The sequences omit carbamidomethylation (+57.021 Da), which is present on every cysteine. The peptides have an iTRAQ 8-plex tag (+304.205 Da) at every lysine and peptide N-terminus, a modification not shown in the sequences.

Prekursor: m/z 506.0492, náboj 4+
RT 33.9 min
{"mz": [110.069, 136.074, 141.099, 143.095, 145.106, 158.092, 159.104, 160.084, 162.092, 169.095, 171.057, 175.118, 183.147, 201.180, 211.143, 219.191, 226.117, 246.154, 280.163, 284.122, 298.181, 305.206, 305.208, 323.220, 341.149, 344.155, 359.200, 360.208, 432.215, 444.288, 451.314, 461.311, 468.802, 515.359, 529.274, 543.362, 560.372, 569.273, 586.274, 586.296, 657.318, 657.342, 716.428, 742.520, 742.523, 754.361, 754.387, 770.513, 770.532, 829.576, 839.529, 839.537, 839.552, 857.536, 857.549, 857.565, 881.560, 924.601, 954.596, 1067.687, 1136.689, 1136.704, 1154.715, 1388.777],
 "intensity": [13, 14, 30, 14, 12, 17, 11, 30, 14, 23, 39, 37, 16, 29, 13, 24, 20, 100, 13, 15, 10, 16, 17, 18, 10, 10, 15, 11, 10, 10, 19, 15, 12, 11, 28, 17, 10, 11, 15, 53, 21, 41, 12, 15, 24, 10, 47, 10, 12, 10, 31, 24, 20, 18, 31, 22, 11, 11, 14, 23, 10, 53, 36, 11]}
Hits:
#1 RVPLSPLSLPAGPADAR | very strong
Calculated mass: 2020.1736 Da; Matched intensity: 53%; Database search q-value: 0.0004; Protein: CREB-regulated transcription coactivator 2 (Crtc2, Q3U182); Location: 430-446; Protein's organism: Mus musculus; Observed mass: 2020.168 Da
Annotation:
m/z 175.118: y1
m/z 246.154: y2
m/z 432.215: y4
m/z 529.274: y5
m/z 586.296: y6
m/z 657.342: y7
m/z 754.387: y8
m/z 461.311: b1
m/z 560.372: b2
m/z 770.513: b4
m/z 857.549: b5
m/z 954.596: b6
m/z 1067.687: b7
m/z 1154.715: b8
m/z 158.092: y1-NH3
m/z 344.155: y3-NH3
m/z 569.273: y6-NH3
m/z 543.362: b2-NH3
m/z 839.537: b5-H2O
m/z 468.802: b6-H2O²⁺
m/z 1136.704: b8-H2O
m/z 742.520: a4
m/z 169.095: int PA
m/z 183.147: int PL-CO
m/z 211.143: int PL
m/z 226.117: int PAG
m/z 284.122: int PAD

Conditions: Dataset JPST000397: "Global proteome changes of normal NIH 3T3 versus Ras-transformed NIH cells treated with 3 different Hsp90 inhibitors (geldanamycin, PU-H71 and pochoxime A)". The sample is from Mus musculus. Sample details: material: cultured fibroblast cells; time: 24 h treatment; medium: DMEM with 10% fetal bovine serum; mixed in run: normal NIH-3T3 and Ras-transformed NIH-3T3 cells treated with vehicle (DMSO), geldanamycin, PU-H71 or pochoxime A. Protease for the digest: trypsin. Data were collected on TripleTOF 5600.